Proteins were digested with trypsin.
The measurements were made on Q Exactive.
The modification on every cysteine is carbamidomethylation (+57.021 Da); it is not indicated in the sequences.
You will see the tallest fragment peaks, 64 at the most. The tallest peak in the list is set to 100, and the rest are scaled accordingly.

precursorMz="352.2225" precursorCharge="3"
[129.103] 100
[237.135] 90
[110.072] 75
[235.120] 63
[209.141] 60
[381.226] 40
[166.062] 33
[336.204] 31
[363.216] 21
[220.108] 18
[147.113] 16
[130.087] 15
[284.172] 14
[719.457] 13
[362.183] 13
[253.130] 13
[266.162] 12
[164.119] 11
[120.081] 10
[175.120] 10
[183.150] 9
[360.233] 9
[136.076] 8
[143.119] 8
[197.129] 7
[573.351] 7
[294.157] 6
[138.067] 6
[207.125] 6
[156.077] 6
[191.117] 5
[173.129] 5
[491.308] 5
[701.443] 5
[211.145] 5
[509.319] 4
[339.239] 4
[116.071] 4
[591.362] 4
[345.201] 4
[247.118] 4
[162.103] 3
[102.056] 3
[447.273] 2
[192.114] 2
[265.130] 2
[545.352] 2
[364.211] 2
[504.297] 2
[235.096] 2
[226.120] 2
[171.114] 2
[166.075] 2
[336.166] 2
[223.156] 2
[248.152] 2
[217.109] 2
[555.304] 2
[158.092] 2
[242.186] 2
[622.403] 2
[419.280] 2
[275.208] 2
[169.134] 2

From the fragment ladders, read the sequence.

Neutral precursor mass: 1053.646 Da, from m/z 352.2225 at charge 3+.

y ions: C-terminus first, starting mass water plus a proton (19.018):
y1 147.113: +128.095 = K
y2 284.172: +137.059 = H
y3 381.226: +97.054 = P
y4 509.319: +128.093 = K
y5 622.403: +113.084 = L/I
y6 719.457: +97.054 = P
Whole peptide (MH+) minus the last y ion: 335.20 = a gap (residues unknown)

From the N-terminus, the b series, with one proton (1.007) as its origin:
b2 237.135: +236.128 = a gap that could be H + V
b3 336.204: +99.069 = V

Together the steps give <236.128>VPLKPHK, with each open stretch written as its mass. Read L as L or I.

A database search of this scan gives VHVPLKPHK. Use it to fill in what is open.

- VH: calculated 236.127, observed 236.128
Calculated mass 1053.645 Da; observed 1053.646 Da.

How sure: 99%
What each peak is: 110.072 -> H immonium, 129.103 -> y1-H2O, 130.087 -> y1-NH3, 147.113 -> y1, 169.134 -> internal VP-CO, 183.150 -> internal PL-CO, 191.117 -> y3++, 197.129 -> internal VP, 207.125 -> internal PH-CO, 209.141 -> a2, 211.145 -> internal PL, 235.120 -> internal PH, 237.135 -> b2, 242.186 -> internal LK, 266.162 -> y2-H2O, 284.172 -> y2, 336.204 -> b3, 339.239 -> internal PLK, 360.233 -> y6++, 363.216 -> y3-H2O, 381.226 -> y3, 447.273 -> internal HVPL, 491.308 -> y4-H2O, 509.319 -> y4, 573.351 -> internal PLKPH, 622.403 -> y5, 719.457 -> y6